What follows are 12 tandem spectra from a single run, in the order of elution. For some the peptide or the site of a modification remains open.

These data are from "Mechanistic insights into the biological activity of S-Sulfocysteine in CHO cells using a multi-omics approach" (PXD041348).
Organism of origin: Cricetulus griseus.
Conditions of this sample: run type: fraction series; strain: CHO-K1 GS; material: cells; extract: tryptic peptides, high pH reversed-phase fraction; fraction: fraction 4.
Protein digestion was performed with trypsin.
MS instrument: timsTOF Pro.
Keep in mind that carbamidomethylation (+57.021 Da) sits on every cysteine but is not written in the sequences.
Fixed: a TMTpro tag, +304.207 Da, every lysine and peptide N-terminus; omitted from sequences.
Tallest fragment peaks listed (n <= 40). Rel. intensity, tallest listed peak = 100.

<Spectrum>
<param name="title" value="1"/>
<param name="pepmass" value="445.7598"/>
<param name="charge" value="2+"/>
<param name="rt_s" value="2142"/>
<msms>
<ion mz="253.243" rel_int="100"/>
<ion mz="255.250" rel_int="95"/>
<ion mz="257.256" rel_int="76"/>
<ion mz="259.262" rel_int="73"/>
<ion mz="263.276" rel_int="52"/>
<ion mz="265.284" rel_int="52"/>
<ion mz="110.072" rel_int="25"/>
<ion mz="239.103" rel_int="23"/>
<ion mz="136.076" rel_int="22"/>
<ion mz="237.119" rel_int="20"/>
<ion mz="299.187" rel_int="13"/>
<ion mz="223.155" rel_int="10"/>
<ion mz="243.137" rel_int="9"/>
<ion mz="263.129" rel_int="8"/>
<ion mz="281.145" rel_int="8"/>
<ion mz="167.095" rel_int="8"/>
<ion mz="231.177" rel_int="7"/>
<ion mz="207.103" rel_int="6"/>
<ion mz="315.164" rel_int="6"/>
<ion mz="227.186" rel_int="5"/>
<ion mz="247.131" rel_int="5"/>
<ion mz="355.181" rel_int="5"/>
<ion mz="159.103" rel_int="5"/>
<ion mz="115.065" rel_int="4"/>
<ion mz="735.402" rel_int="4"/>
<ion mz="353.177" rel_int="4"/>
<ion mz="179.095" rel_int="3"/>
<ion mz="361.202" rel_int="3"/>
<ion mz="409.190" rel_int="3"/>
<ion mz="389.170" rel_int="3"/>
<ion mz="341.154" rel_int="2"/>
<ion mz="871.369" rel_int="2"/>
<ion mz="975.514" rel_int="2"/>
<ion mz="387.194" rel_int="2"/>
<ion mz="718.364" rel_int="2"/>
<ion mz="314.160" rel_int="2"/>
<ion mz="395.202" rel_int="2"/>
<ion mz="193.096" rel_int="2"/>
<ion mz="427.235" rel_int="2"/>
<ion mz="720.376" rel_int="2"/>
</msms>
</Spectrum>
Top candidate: unassigned
Neutral mass: 889.505 Da

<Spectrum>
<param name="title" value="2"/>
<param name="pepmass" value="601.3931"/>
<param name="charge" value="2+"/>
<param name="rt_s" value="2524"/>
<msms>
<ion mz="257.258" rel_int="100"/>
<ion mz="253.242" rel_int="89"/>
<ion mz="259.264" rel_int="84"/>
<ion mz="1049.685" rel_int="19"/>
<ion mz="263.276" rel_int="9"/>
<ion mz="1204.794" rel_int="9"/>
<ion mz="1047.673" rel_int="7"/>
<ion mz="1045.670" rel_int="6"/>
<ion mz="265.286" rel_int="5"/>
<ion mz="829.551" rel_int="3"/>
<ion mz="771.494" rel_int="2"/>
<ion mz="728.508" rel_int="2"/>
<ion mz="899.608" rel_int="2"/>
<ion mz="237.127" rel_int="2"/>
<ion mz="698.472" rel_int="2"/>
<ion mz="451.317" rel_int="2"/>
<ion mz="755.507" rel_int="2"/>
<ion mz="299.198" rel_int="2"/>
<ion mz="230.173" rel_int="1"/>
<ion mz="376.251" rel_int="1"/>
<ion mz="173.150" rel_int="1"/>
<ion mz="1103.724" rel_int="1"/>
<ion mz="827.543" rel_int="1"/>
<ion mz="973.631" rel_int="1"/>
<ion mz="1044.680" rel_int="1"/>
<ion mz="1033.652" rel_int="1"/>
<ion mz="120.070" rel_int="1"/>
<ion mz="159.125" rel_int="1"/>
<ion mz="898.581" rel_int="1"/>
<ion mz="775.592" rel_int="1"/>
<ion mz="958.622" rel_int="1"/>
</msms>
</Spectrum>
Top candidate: no peptide assigned
Neutral mass: 1200.772 Da

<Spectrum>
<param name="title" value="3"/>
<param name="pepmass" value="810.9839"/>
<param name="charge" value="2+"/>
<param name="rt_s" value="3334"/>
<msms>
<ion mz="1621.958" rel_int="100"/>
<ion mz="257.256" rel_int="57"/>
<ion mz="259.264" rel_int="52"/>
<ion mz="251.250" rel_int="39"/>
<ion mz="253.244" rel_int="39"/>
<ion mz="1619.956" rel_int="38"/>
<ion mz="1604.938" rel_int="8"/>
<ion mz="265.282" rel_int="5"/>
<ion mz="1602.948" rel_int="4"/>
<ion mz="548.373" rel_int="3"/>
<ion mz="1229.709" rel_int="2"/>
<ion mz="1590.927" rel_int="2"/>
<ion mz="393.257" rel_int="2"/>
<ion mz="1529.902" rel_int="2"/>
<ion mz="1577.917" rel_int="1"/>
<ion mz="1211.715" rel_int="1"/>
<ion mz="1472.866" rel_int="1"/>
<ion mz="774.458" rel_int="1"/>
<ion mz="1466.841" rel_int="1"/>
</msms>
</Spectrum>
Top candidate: no peptide assigned
Neutral mass: 1619.953 Da

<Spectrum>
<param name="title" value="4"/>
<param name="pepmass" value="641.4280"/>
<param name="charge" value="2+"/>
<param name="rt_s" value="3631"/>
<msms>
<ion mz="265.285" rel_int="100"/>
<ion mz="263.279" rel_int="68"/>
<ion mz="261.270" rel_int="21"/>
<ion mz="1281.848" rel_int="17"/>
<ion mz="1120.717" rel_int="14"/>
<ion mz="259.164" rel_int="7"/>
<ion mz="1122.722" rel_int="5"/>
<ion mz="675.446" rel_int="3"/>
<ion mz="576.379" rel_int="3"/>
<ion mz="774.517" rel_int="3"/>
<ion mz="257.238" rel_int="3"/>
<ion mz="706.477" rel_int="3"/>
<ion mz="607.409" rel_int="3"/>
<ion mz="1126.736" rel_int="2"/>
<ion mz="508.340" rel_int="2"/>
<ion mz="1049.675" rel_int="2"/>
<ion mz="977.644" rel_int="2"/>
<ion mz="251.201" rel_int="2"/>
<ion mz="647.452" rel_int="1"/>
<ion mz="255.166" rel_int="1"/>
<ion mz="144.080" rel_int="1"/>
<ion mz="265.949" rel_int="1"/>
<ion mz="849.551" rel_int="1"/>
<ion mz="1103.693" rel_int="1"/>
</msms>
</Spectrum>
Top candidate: no confident match
Neutral mass: 1280.841 Da

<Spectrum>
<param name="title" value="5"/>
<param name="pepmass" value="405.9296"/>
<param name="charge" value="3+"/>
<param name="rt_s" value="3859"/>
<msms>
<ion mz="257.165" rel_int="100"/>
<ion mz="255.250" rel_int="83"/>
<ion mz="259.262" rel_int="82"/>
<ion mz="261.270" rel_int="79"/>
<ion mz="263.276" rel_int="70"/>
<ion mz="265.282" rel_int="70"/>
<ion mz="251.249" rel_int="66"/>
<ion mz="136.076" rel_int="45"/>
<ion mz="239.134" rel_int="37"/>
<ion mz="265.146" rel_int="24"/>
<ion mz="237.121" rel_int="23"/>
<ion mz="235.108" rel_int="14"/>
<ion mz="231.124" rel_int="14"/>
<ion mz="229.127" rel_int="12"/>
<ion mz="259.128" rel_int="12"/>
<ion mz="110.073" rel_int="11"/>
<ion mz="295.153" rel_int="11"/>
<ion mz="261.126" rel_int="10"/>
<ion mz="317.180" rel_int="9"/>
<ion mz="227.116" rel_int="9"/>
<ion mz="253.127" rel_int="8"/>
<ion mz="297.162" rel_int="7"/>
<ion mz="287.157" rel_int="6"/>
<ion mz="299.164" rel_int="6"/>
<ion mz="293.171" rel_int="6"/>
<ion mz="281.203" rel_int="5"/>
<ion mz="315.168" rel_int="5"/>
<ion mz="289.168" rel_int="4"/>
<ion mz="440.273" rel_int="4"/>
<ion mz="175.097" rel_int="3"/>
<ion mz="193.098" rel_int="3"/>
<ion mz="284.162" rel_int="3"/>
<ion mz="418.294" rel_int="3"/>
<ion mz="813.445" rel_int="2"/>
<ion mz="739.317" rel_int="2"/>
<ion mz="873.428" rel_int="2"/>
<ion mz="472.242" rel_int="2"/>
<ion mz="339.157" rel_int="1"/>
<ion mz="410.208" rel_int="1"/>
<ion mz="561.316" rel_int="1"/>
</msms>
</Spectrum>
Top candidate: no confident match
Neutral mass: 1214.767 Da

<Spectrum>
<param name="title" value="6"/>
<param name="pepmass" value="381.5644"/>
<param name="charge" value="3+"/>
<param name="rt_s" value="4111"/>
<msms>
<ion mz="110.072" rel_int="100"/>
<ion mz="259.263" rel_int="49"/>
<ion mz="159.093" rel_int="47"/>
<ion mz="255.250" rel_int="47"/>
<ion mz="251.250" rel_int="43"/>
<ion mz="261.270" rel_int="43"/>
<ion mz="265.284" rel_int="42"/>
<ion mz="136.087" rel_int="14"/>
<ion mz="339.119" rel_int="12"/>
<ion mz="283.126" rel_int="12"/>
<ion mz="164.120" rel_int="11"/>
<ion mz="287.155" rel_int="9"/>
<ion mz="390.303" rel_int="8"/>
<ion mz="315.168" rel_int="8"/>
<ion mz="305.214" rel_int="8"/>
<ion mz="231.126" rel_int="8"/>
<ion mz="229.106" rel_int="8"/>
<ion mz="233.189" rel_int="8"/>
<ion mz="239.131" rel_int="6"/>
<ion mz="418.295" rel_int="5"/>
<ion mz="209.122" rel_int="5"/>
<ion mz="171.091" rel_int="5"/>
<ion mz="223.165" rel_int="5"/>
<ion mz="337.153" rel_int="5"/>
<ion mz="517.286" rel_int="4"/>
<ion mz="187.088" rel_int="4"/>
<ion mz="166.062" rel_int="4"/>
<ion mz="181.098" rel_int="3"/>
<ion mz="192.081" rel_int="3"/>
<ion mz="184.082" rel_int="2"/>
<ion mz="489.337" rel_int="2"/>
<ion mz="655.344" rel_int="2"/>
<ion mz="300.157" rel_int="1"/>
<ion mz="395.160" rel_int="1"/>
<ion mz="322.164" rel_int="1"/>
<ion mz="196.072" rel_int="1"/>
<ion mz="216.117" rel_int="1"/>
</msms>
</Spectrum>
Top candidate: unknown
Neutral mass: 1141.671 Da

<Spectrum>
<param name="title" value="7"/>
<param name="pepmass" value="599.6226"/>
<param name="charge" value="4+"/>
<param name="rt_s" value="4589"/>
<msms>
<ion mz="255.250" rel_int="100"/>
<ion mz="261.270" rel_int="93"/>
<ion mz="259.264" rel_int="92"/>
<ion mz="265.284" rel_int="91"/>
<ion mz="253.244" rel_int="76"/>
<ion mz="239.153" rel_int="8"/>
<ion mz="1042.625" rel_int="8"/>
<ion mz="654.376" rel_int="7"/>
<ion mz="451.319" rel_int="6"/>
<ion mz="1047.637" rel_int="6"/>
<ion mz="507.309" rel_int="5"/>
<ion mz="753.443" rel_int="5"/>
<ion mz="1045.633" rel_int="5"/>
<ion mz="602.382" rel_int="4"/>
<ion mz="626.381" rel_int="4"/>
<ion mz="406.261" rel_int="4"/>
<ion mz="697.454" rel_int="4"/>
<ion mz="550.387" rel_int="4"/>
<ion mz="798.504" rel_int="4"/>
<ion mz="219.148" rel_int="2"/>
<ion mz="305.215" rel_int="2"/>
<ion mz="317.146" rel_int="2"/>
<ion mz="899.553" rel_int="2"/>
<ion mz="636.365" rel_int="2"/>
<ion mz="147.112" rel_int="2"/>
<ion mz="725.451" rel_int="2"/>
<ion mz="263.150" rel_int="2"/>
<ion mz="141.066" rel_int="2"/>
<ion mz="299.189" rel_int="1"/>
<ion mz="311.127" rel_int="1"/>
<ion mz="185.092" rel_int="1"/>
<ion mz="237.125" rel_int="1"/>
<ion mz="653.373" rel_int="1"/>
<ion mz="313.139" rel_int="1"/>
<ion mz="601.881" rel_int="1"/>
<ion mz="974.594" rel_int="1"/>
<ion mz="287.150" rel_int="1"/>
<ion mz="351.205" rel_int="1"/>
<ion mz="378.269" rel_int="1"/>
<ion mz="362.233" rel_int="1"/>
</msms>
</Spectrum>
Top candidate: none found
Neutral mass: 2394.461 Da

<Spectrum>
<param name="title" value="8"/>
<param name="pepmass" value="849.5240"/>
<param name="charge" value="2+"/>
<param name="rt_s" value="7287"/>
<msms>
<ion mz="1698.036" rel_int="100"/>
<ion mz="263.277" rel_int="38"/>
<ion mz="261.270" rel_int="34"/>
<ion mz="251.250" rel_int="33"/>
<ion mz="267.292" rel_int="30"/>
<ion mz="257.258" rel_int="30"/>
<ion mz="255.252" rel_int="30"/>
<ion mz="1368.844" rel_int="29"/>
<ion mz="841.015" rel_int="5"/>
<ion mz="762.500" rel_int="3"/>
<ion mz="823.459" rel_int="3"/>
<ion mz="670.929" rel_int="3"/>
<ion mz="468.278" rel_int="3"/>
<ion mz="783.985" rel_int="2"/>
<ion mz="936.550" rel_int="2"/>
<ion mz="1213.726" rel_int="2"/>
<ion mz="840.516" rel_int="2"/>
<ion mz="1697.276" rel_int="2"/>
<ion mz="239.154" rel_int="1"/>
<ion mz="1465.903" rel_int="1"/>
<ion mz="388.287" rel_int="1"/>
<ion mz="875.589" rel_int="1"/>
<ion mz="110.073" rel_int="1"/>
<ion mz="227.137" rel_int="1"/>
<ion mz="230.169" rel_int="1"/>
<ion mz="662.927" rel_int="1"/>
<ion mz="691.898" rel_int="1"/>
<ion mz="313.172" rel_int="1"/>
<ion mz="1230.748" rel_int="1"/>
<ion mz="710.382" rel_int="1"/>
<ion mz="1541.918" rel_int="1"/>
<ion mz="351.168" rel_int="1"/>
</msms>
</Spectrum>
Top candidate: no reliable match
Neutral mass: 1697.033 Da

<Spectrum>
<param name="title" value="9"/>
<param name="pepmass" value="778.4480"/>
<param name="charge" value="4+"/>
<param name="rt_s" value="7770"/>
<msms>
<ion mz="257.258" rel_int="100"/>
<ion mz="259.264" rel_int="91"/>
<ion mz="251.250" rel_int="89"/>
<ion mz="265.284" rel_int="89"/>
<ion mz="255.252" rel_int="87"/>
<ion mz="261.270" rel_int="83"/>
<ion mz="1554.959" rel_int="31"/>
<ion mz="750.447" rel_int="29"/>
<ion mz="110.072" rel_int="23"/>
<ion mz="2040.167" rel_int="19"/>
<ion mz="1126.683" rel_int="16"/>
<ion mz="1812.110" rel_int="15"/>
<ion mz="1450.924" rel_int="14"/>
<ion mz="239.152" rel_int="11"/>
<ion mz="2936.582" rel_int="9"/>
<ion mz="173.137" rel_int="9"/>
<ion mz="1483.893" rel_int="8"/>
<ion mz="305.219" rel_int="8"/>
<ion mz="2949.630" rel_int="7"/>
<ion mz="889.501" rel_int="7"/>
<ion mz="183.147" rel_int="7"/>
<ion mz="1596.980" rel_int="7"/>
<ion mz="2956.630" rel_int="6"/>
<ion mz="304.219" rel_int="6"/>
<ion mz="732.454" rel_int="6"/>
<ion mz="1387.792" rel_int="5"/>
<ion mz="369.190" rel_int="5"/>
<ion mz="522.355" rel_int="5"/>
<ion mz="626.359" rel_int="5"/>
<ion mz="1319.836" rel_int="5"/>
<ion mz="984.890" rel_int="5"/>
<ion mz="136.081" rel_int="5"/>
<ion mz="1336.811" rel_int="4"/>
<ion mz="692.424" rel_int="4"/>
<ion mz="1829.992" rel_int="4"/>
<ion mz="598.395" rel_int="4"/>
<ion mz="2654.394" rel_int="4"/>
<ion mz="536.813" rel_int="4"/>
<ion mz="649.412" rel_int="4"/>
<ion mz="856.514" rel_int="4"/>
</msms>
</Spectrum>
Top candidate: unknown
Neutral mass: 3109.763 Da

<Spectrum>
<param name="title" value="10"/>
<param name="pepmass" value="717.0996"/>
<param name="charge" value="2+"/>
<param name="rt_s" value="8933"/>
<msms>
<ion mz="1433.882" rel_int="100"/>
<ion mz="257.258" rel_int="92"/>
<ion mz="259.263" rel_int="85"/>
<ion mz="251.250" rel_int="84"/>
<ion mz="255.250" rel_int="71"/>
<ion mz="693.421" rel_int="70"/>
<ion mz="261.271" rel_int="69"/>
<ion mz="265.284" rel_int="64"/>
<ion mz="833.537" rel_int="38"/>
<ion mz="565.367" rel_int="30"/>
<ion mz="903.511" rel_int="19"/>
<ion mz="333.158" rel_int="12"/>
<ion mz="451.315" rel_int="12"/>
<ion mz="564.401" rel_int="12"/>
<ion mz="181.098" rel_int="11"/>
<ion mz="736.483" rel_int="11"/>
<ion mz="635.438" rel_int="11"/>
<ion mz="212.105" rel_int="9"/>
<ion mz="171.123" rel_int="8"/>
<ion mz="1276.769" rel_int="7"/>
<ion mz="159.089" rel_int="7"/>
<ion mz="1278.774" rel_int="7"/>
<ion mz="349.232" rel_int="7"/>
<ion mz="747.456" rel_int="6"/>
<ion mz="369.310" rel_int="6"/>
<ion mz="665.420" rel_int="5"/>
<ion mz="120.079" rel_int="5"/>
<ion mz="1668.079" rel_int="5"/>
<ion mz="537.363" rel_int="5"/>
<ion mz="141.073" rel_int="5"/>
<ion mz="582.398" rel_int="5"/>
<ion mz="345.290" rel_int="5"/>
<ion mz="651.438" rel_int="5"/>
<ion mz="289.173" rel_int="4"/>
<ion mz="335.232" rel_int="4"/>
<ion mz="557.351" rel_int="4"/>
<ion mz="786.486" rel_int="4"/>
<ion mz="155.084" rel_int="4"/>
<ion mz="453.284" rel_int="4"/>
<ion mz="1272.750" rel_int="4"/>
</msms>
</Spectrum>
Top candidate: no reliable match
Neutral mass: 1432.185 Da

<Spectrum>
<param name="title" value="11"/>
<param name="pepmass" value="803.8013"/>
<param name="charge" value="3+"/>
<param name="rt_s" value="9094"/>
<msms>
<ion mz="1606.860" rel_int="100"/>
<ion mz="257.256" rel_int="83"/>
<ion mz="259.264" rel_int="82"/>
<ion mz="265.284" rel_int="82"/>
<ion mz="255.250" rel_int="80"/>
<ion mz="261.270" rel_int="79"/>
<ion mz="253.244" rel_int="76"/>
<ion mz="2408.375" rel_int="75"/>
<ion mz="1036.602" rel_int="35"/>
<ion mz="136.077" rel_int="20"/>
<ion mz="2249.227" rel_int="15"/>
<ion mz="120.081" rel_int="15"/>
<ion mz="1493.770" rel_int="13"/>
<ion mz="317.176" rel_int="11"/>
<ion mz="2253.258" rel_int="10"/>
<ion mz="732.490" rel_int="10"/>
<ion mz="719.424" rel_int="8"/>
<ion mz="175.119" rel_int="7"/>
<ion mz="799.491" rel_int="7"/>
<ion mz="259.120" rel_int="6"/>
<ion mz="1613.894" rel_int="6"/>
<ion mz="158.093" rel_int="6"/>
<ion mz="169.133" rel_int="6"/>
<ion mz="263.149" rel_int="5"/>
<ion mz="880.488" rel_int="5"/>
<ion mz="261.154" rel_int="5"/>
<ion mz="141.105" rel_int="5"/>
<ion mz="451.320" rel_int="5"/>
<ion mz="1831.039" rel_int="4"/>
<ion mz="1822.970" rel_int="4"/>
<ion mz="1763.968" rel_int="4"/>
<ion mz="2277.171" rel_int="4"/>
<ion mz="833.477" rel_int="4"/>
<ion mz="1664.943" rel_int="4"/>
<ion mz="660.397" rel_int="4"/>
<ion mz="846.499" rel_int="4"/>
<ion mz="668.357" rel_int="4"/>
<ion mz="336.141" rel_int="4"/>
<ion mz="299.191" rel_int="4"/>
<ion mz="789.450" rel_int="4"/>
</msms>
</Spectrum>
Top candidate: no confident match
Neutral mass: 2408.382 Da

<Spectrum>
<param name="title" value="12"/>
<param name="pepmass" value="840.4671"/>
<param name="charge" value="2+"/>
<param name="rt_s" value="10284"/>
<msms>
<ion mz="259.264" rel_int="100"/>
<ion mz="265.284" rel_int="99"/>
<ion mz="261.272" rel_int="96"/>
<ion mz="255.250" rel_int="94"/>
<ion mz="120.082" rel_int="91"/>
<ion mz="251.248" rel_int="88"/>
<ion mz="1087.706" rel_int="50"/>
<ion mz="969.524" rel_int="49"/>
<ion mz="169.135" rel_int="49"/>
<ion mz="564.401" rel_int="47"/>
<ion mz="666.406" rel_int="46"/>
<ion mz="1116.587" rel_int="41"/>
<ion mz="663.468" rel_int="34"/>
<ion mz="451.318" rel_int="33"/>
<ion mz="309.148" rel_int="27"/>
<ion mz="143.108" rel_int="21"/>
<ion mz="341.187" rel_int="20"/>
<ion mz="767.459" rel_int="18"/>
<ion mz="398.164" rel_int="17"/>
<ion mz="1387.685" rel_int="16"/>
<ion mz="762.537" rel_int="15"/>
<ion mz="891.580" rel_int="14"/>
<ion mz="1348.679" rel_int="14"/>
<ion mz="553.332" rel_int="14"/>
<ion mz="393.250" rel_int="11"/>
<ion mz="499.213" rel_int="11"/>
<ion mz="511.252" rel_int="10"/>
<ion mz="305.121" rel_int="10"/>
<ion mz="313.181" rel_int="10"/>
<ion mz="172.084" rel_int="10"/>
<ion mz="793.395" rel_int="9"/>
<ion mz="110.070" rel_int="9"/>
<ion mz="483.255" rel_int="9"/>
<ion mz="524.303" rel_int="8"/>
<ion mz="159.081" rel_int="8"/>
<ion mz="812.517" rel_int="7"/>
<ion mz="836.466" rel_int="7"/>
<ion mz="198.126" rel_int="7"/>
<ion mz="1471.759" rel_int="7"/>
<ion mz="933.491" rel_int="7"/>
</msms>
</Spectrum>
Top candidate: none found
Neutral mass: 1678.920 Da